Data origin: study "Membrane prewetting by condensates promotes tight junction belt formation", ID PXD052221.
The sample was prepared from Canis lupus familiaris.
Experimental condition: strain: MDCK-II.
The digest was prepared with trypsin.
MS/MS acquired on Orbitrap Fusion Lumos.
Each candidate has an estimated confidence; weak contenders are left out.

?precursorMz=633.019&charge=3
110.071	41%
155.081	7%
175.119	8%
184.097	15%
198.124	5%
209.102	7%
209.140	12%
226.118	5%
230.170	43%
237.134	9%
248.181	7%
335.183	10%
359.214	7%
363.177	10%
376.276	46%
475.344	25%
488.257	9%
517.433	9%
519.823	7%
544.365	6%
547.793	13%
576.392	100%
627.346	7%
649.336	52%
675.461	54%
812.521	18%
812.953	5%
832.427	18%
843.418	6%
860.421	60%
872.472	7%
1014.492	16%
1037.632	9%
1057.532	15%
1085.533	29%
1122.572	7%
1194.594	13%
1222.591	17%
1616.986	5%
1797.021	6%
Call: [TMT6plex]-EESGK[Succinyl]PGAHVTVK[TMT6plex], 0.90
Mods: a TMT 6/10/11-plex tag on the N-terminus, succinylation on K5 and a TMT 6/10/11-plex tag on K13 | Elemental formula: C77[13C]8H139N19[15N]2O27 | Monoisotopic mass: 1896.0358 Da | Matched intensity: 77% | Bond coverage: 9 of 12 | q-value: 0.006 | Protein: Heterogeneous nuclear ribonucleoproteins A2/B1 (HNRNPA2B1, A0A8C0QGK5) | Taxon: Canis lupus
Annotated peaks:
376.28: y1 +K[TMT6plex]
475.34: y2 +V
576.39: y3 +T
675.46: y4 +V
812.52: y5 +H
1037.63: y8 +PGA
359.21: b1 +[TMT6plex]-E
488.26: b2 +E
860.42: b5 +SGK[Succinyl]
1014.49: b7 +PG
1085.53: b8 +A
1222.59: b9 +H
832.43: a5
1057.53: a8
1194.59: a9
627.35: precursor-NH3+++
155.08: internal PG
209.10: internal AH
209.14: internal HV-CO
226.12: internal PGA
237.13: internal HV
363.18: internal PGAH
110.07: immonium H
230.17: tag ion